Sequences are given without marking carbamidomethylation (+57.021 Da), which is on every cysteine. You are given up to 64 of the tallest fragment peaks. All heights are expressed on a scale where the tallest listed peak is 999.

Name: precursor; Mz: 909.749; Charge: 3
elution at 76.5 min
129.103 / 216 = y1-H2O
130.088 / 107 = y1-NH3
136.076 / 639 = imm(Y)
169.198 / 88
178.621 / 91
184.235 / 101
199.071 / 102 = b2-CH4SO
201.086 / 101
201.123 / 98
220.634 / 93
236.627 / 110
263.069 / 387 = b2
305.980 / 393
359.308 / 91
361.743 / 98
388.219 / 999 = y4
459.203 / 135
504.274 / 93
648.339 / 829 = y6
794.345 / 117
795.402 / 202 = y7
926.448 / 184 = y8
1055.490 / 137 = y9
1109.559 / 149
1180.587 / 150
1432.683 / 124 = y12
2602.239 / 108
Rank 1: M[Oxidation]DTAQTEKPNYYTLEMFPYPSGK [90%]
Modifications: oxidation on M1
Calculated mass: 2726.2244 Da
Matched intensity: 66%
Bonds covered: 7 of 22
Protein: Leucine--tRNA ligase (leuS, Q182K8)
Organism: Clostridioides difficile

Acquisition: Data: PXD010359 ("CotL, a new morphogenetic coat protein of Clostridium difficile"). Sampled organism(s): Clostridioides difficile 630. The study characterises CotL, a spore coat protein of Clostridioides difficile needed for assembly of the spore coat and exosporium. Shotgun proteomics of purified spores was used to identify spore proteins. Only one run, from strain 630 spores, is deposited here. Recorded for this sample: strain: 630; material: spores; extract: total spore proteins, urea 8 M. Enzyme used for proteolysis: trypsin. Tandem mass spectra were obtained on Q Exactive HF by means of HCD fragmentation.